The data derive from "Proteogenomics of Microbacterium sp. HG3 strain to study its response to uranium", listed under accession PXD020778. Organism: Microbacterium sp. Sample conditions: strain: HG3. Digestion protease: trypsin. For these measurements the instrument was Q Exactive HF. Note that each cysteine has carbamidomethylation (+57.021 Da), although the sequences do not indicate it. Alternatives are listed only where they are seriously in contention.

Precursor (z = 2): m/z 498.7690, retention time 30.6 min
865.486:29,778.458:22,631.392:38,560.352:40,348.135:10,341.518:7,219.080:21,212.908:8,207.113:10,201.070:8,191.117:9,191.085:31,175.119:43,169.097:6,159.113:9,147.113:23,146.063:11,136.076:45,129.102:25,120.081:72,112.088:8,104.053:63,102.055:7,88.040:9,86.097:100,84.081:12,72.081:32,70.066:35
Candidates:
* MSFASLGKR (confidence 99%)
Chemical formula: C43H73N13O12S | Backbone bonds with an ion: 5 of 8 | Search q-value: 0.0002 | Stretches of unproven order: S5-K8
Ions assigned: imm. K-NH3 84.081 | imm. L/I 86.097 | imm. M 104.053 | imm. R-NH3 112.088 | imm. F 120.081 | y1 175.119 | a2 191.085 | b2-H2O 201.070 | b2 219.080 | b3-H2O 348.135 | y5 560.352 | y6 631.392 | y7 778.458 | y8 865.486